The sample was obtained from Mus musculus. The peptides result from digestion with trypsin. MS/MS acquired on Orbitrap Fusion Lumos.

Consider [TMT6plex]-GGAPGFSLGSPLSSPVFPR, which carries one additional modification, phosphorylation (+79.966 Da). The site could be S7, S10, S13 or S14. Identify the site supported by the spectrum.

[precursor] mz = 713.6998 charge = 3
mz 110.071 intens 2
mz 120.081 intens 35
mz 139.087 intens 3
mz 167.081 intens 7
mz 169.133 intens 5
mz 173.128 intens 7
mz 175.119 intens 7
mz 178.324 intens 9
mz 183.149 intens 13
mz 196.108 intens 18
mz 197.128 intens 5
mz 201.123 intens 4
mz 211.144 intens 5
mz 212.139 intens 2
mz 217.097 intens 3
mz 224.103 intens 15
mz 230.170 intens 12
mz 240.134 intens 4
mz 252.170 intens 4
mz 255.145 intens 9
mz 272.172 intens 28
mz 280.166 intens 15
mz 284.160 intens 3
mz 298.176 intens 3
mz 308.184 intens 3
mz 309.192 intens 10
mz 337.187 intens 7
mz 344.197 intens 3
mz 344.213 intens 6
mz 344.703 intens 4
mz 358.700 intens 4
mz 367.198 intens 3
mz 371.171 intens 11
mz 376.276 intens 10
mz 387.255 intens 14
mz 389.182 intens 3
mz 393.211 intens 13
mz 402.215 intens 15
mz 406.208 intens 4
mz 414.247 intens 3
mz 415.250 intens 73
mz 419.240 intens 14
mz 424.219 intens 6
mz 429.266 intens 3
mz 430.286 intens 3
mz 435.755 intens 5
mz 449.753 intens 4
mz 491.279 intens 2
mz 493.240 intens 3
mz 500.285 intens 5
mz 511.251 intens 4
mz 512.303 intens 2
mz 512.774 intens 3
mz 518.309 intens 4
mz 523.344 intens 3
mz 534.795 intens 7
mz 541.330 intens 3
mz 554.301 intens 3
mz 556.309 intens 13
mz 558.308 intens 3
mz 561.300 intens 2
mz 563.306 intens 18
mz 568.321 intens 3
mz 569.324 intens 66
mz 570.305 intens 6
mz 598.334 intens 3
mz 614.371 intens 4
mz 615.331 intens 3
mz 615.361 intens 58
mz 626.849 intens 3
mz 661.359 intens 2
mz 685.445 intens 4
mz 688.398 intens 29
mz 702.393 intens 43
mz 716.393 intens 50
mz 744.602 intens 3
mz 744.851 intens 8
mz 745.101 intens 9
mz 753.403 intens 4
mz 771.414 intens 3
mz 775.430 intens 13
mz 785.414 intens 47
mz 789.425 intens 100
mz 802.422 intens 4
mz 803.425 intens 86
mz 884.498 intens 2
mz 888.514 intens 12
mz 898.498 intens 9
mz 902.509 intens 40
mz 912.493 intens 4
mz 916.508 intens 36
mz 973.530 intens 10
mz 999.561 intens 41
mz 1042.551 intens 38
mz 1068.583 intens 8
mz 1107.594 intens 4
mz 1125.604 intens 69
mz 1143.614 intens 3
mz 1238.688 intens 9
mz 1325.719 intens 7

Compatible with b7 at 803.425, b8 at 916.508 and b9 at 973.530: S10. Not compatible: S7. S10 fits y7 at 789.425, y8 at 902.509 and y9 at 999.561; the alternative, S13, fails to. y6 at 702.393, y7 at 789.425 and y9 at 999.561 can be explained by S10 but not by S14. [TMT6plex]-GGAPGFSLGS[Phospho]PLSSPVFPR, modified at S10.

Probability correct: 99%
Assignments: 120.081 = immonium F, 169.133 = int. PV-CO, 173.128 = int. SL-CO, 175.119 = y1, 183.149 = int. PL-CO, 197.128 = int. PV, 201.123 = int. SL, 211.144 = int. PL, 230.170 = intact tag, 255.145 = y2-NH3, 272.172 = y2, 280.166 = int. PLS-H2O, 284.160 = int. SPV, 298.176 = int. PLS, 308.184 = y5++, 344.197 = int. PVF, 344.213 = b2, 387.255 = a3, 389.182 = int. PGFS, 402.215 = y3-NH3, 415.250 = b3, 419.240 = y3, 491.279 = y9-H2O++, 500.285 = y9++, 512.303 = b4, 518.309 = y4, 534.795 = y10-H3PO4++, 541.330 = a5, 563.306 = y11-H3PO4++, 569.324 = b5, 598.334 = y5-NH3, 615.361 = y5, 688.398 = a6, 702.393 = y6, 716.393 = b6, 771.414 = y7-H2O, 775.430 = a7, 785.414 = b7-H2O, 789.425 = y7, 803.425 = b7, 884.498 = y8-H2O, 888.514 = a8, 898.498 = b8-H2O, 902.509 = y8, 916.508 = b8, 973.530 = b9, 999.561 = y9, 1042.551 = b10-H3PO4, 1068.583 = y10-H3PO4, 1125.604 = y11-H3PO4, 1238.688 = y12-H3PO4, 1325.719 = y13-H3PO4